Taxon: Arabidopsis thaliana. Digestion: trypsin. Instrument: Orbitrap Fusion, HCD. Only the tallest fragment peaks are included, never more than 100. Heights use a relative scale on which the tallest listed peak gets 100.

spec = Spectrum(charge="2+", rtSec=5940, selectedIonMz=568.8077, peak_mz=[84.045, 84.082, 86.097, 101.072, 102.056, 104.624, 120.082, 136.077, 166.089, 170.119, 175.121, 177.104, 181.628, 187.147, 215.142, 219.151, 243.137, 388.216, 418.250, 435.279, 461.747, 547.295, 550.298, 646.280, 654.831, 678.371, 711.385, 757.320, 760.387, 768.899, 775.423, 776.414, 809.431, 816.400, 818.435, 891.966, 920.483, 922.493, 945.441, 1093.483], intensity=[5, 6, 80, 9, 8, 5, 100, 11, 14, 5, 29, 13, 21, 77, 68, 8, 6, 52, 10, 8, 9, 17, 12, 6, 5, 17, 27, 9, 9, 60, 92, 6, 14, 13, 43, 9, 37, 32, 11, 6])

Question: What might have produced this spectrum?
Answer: TLFPQDLFR
Confidence in the match: 0.99

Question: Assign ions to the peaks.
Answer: 120.082 imm(F); 775.423 y6; 86.097 imm(L/I); 187.147 a2; 215.142 b2; 388.216 y6 2+; 922.493 y7; 175.121 y1; 678.371 y5; 418.250 y3-NH3; 101.072 imm(Q); 461.747 y7 2+; 435.279 y3; 84.045 imm(Q-NH3)

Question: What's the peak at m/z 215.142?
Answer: m/z 215.142 is labelled b2, which refers to the first 2 residues (TL), charge 1+.